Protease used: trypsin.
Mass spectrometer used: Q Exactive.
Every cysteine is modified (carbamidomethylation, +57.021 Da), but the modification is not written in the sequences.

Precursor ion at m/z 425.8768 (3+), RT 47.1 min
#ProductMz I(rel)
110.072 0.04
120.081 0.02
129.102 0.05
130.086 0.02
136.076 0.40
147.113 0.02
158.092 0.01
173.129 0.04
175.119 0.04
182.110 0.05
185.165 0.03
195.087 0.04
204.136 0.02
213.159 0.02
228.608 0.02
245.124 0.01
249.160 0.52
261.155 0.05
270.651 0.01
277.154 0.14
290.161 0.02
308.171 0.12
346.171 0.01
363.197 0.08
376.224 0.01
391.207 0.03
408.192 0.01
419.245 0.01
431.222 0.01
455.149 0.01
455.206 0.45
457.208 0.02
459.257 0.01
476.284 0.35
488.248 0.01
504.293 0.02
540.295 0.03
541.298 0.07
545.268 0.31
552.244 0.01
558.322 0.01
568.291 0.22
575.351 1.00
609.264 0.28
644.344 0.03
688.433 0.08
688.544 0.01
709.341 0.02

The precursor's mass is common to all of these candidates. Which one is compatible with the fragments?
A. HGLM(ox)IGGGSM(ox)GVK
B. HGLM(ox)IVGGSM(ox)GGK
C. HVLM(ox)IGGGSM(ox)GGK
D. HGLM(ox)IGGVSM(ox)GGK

Candidate B. Compare the matched b and y ions: 5 for A, 11 for B, 7 for C and 9 for D.

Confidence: 99%
Assigned peaks:
m/z 455.206: b4
m/z 545.268: y7-CH4SO
m/z 609.264: y7
m/z 568.291: b5
m/z 308.171: b3
m/z 261.155: y3
m/z 129.102: y1-H2O
m/z 195.087: b2
m/z 110.072: imm(H)
m/z 540.295: a5
m/z 391.207: b8^2+
m/z 504.293: b5-CH4SO
m/z 147.113: y1
m/z 290.161: b3-H2O
m/z 130.086: y1-NH3
m/z 204.136: y2
m/z 431.222: y5-CH4SO
m/z 552.244: y6
m/z 488.248: y6-CH4SO
m/z 408.192: y4
Probably mixed in: YIVLTSR, 2+, precursor 426.25. Ions: y1 175.119, b2 277.154, y3 363.197, b3 376.224, y4 476.284, y5 575.351, y6 688.433